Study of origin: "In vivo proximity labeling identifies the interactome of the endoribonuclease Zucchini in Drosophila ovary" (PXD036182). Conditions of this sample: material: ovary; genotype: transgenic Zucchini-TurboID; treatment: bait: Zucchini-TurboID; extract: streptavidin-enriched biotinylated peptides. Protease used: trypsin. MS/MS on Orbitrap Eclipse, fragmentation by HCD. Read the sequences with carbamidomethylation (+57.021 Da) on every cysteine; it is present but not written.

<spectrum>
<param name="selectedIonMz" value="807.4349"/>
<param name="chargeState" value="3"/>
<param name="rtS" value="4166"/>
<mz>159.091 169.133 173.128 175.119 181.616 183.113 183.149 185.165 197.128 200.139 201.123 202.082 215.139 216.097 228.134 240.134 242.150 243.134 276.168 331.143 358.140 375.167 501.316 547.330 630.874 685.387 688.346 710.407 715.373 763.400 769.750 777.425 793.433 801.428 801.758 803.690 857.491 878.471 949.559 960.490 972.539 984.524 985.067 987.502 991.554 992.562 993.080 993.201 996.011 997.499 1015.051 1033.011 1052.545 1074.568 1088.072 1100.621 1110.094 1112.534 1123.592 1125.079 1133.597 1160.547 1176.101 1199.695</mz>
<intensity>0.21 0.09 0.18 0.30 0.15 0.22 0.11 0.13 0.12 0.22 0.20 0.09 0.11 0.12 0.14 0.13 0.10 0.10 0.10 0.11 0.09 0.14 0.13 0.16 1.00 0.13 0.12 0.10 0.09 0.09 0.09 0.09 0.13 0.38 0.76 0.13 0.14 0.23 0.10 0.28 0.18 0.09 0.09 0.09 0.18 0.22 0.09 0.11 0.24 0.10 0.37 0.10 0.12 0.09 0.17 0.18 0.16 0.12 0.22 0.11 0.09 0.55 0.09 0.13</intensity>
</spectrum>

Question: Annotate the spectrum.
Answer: y1 175.119, int IT-H2O 197.128, int IT 215.139, int EL 243.134, b3-NH3 358.140, b3 375.167, y5 501.316, y11²⁺ 630.874, b12²⁺ 715.373, b13-NH3²⁺ 763.400, y7 777.425, p-H2O³⁺ 801.428, p-NH3³⁺ 801.758, y8 878.471, b16²⁺ 960.490, b17-NH3²⁺ 987.502, y9 991.554, y9 M+1 992.562, b17²⁺ 996.011, y18-NH3²⁺ 1015.051, b18²⁺ 1052.545, b19²⁺ 1088.072, b20²⁺ 1123.592, b10 1160.547

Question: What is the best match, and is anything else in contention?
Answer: NPYPRNAFAELRITFEALAAR
Confidence: 99%
Other contenders: none